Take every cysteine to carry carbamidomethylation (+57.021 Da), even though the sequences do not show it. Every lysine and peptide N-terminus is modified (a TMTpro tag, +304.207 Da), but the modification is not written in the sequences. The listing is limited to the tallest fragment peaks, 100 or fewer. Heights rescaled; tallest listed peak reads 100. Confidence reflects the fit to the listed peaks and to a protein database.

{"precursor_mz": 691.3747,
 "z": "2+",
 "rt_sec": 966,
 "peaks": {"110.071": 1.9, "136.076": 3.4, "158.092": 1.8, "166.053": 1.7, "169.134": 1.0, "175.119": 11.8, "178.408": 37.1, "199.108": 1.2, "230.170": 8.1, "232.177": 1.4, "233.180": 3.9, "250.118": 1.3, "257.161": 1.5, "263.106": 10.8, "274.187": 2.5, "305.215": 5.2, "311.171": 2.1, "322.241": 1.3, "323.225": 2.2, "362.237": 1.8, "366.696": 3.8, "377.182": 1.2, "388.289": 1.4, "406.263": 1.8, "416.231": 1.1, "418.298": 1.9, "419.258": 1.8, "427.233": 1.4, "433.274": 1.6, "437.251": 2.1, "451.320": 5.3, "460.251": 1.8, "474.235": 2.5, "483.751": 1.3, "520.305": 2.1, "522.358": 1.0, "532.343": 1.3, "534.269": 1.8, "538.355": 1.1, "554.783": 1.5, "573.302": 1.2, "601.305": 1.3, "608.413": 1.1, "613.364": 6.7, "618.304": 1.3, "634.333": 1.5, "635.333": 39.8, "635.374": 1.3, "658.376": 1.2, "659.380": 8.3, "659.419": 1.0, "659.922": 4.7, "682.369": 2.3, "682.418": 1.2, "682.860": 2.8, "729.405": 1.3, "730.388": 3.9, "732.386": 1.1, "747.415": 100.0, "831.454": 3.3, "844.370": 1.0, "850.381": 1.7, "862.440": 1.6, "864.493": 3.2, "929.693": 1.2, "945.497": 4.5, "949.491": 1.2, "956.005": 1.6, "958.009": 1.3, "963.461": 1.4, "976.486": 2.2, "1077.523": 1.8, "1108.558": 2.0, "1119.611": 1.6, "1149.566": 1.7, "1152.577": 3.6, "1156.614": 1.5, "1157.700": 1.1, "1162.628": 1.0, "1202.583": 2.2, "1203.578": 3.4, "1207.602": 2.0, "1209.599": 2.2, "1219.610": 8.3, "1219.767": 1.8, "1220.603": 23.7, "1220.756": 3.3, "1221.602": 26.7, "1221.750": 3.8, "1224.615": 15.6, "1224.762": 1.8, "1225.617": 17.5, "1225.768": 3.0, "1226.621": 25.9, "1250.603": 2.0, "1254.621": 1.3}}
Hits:
#1 TNDPVNYVR (0.99)
Mods: only the fixed ones | Elemental formula: C54[13C]7H97N15[15N]2O19 | Mass error: +1.9 ppm | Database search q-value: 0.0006 | Source protein: 26S proteasome non-ATPase regulatory subunit 1 (PSMD1, Q99460) | Position in protein: 676-684 | Taxon: Homo sapiens | Measured neutral mass: 1380.735 Da | Cleavage: one end was not made by the enzyme | Residues the ladder does not order: none
Peaks accounted for: immonium Y at 136.076, y1-NH3 at 158.092, y1 at 175.119, y2-NH3 at 257.161, y2 at 274.187, cleaved tag at 305.215, internal PVN at 311.171, internal VNY at 377.182, b1 at 406.263, y3 at 437.251, internal PVNY at 474.235, b2 at 520.305, y4-NH3 at 534.269, internal PVNYV at 573.302, b3-NH3 at 618.304, b3 at 635.333, p-H2O++ at 682.369, p-NH3++ at 682.860, y6-NH3 at 730.388, b4 at 732.386, y6 at 747.415, b5 at 831.454, y7 at 862.440, b6 at 945.497, y8 at 976.486, b7 at 1108.558

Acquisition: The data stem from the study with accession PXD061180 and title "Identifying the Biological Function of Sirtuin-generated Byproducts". Organism(s): Homo sapiens. The sample: strain: HCT116; material: cell lysate; extract: soluble fraction after 48-58 °C heat gradient; multiplexed treatments: water control, O-acetyl-ADP-ribose, ADP-ribose, nicotinamide, NAD, AMP (1 mM each). The protease here was trypsin. Spectra from Orbitrap Fusion Lumos, fragmentation method HCD.